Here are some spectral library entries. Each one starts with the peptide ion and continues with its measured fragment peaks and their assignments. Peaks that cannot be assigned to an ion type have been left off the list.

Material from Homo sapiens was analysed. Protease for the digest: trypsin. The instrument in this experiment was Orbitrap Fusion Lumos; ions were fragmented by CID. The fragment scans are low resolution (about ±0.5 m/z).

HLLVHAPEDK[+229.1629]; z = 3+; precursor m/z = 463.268
1) 223.2 : 33 <a2>
2) 251.2 : 93 <b2>
3) 300.8 : 312 <b5(2+)>
4) 336.2 : 202 <a3 or b6(2+)>
5) 346.2 : 23 <b3-H2O>
6) 359.2 : 1000 <y4(2+)>
7) 364.2 : 26 <b3>
8) 376.3 : 62 <y1>
9) 384.9 : 21 <b7(2+)>
10) 394.8 : 215 <y5(2+)>
11) 449.3 : 50 <b8(2+)>
12) 457.3 : 83 <precursor-H2O(3+)>
13) 491.3 : 149 <y2>
14) 506.8 : 39 <b9(2+)>
15) 512.9 : 37 <y7(2+)>
16) 569.4 : 252 <y8(2+)>
17) 600.4 : 141 <b5>
18) 620.4 : 76 <y3>
19) 625.9 : 173 <y9(2+)>
20) 671.4 : 396 <b6>
21) 672.5 : 13 <b6 M+1>
22) 717.4 : 339 <y4>
23) 718.3 : 18 <y4 M+1>
24) 788.6 : 26 <y5>
How sure: 99%